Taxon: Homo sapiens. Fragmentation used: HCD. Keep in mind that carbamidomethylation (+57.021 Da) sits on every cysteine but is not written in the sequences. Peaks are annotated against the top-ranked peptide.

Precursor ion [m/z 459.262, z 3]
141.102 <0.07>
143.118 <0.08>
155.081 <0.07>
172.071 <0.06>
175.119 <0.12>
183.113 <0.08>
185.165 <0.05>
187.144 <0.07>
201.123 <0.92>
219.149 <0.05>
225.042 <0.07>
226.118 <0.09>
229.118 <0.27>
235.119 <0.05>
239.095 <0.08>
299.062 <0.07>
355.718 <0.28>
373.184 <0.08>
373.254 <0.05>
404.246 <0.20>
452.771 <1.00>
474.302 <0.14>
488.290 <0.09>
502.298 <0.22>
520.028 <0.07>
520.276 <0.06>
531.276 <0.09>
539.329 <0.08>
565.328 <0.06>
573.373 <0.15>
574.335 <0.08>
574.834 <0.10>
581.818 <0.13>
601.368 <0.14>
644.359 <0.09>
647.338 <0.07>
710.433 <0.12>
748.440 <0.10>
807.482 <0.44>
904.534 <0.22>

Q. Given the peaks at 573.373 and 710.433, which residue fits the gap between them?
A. Here the gap is 137.060, a match for histidine (H) with its residue mass of 137.059.

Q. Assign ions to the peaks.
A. 175.119: y1, 201.123: a2, 229.118: b2, 235.119: internal PH, 355.718: y6 2+, 373.254: y3, 404.246: y7 2+, 452.771: y8 2+, 474.302: y4, 488.290: y9 2+, 565.328: y11-H2O 2+, 573.373: y5, 574.335: y11 2+, 574.834: y11 2+ 13C, 710.433: y6, 807.482: y7, 904.534: y8

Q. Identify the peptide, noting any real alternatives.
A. DLATAPPHVTVVR (almost certain)

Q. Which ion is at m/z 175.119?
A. m/z 175.119 is due to y1, that is, the last residue (R), charge 1+.